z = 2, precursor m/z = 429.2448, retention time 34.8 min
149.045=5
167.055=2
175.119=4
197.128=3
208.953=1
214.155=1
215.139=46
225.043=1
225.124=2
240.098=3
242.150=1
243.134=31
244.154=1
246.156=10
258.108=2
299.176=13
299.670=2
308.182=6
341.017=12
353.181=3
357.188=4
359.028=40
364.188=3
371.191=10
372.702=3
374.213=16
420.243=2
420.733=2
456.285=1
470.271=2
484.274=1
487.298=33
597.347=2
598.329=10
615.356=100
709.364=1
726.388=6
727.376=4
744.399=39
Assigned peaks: 175.12 (y(1)), 214.16 (internal-QL-CO), 215.14 (a(2)), 225.12 (b(2)-H2O), 240.10 (internal-EQ-H2O), 242.15 (internal-QL), 243.13 (b(2)), 244.15 (y(4)++), 246.16 (y(2)), 258.11 (internal-EQ), 299.67 (y(5)-NH3++), 308.18 (y(5)++), 353.18 (b(3)-H2O), 357.19 (y(3)-NH3), 364.19 (y(6)-NH3++), 371.19 (b(3)), 372.70 (y(6)++), 374.21 (y(3)), 420.24 (precursor-H2O++), 420.73 (precursor-NH3++), 470.27 (y(4)-NH3), 484.27 (b(4)), 487.30 (y(4)), 598.33 (y(5)-NH3), 615.36 (y(5)), 726.39 (y(6)-H2O), 727.38 (y(6)-NH3), 744.40 (y(6))
Best match: LEQLQAR (confident, 99%)
Modified residues: none; Monoisotopic mass: 856.4767 Da; Share of listed intensity explained: 81%; Backbone bonds with an ion: 6 of 6; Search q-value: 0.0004; Species: Schizosaccharomyces pombe; Observed mass: 856.475 Da; Stretches of unproven order: none

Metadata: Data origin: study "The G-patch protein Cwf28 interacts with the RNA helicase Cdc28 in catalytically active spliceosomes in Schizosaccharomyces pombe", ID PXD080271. Sampled organism(s): Schizosaccharomyces pombe. The sample: strain: h- cwf28-TAP::KanMX4; genotype: Cwf28 C-terminally TAP-tagged; material: tandem affinity purification eluate from cells; treatment: bait: Cwf28-TAP; medium: YE + 5S, 32 °C; extract: tandem affinity purification, tryptic digest. The digest was prepared with trypsin. Fragmentation by HCD; spectra measured on LTQ Orbitrap Elite.